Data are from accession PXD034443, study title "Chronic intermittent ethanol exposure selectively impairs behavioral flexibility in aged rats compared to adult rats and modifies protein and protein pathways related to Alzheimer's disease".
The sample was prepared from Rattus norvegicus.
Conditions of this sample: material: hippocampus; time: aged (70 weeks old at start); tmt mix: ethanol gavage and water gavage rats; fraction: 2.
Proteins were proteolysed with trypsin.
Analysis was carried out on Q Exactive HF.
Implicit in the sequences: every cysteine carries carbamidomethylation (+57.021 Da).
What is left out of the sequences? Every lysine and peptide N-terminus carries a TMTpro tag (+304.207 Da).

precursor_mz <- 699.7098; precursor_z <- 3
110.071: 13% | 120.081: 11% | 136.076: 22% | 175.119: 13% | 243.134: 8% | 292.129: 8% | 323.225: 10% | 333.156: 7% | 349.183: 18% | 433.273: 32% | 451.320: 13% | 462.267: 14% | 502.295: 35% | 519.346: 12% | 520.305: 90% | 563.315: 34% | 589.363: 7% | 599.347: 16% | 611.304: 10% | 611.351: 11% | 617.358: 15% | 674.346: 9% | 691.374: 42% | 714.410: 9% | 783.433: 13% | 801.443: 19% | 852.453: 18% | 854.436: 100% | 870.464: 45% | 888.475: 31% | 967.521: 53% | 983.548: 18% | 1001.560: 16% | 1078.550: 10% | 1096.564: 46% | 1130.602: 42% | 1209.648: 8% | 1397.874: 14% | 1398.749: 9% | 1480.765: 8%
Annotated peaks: 136.076 (imm. Y), 175.119 (y1), 243.134 (internal LE), 292.129 (internal YQ), 349.183 (y3), 433.273 (b1), 462.267 (y4), 502.295 (b2-18), 520.305 (b2), 563.315 (y5), 589.363 (a3), 599.347 (b3-18), 611.304 (internal PPSSLE), 617.358 (b3), 674.346 (y6-17), 691.374 (y6), 714.410 (b4), 783.433 (b5-18), 801.443 (b5), 854.436 (y7), 870.464 (b6-18), 888.475 (b6), 967.521 (y8), 983.548 (b7-18), 1001.560 (b7), 1078.550 (y9-18), 1096.564 (y9), 1130.602 (b8), 1209.648 (y10), 1480.765 (y13)
Best hit: QSPPSSLEIYQTLSSR
Probability: 0.99
Alternatives: none
PTMs: only the fixed ones
Chemical formula: C85[13C]7H150N22[15N]2O31
Error: +0.1 ppm
Cleavages seen: 14 of 15
Species: Rattus norvegicus
Observed mass: 2096.108 Da
Residues whose order the peaks leave open: none